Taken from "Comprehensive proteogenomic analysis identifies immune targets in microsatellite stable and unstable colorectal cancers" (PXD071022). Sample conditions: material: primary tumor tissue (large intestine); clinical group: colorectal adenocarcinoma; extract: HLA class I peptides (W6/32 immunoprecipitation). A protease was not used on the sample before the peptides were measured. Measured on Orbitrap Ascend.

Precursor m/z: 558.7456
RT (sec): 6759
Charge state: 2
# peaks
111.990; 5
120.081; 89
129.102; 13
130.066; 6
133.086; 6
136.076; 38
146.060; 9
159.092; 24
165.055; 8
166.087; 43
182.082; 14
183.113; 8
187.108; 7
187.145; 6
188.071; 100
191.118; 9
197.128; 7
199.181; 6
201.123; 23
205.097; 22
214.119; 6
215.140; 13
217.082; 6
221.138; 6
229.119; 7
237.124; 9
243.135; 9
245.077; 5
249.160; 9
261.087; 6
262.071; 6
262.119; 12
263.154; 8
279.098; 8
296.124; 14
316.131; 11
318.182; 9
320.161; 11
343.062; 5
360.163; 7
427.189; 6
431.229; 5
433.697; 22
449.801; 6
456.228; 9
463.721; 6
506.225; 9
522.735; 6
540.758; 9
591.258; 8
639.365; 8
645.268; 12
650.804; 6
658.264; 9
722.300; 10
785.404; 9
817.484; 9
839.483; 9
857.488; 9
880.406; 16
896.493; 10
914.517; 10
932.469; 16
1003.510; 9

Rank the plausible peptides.
1. WEFGAMVNY: confident

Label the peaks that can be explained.
182.08 y1 | 296.12 y2 | 316.13 b2 | 591.26 b5 | 722.30 b6 | 279.10 y2-NH3 | 120.08 immonium F | 136.08 immonium Y | 159.09 immonium W

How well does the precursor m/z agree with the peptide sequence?
Taking 558.7446 as the calculated m/z, the error equals +1.8 ppm.

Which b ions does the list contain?
b2, b5 and b6.

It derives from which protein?
Monoacylglycerol lipase ABHD2 (ABHD2, P08910), residues 183 to 191.

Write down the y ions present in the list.
y1 and y2.